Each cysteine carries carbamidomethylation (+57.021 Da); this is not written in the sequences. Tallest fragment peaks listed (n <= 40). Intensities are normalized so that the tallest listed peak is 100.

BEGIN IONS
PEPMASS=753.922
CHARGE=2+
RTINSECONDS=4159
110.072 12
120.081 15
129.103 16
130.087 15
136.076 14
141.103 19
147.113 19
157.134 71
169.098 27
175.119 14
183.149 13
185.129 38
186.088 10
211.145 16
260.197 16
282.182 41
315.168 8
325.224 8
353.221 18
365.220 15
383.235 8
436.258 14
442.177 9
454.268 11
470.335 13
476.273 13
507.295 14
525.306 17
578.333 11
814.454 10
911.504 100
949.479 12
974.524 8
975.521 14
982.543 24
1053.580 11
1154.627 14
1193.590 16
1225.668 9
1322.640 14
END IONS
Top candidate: APLATAAPPCSPLLK
Conf.: 99%
Modifications: only the fixed ones | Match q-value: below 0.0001 | Protein's organism: Homo sapiens | Measured neutral mass: 1505.829 Da | Stretches of unproven order: A1-P2, P9-S11, P12-L13
Labelled peaks: 129.10 y1-18, 130.09 y1-17, 141.10 a2, 147.11 y1, 157.13 int. LA-28, 169.10 b2, 183.15 int. PL-28, 185.13 int. LA, 211.15 int. PL, 260.20 y2, 282.18 b3, 315.17 int. ATAA, 325.22 a4, 353.22 b4, 436.26 b5-18, 442.18 int. PPCS, 454.27 b5, 470.34 y4, 507.30 b6-18, 525.31 b6, 578.33 b7-18, 814.45 y7, 911.50 y8, 982.54 y9, 1053.58 y10, 1154.63 y11, 1225.67 y12

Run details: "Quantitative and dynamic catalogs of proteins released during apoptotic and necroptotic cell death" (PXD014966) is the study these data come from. The sample material stems from Homo sapiens. Conditions of this sample: time: 3 h; method: label-free. Digest: trypsin. Ions fragmented via HCD.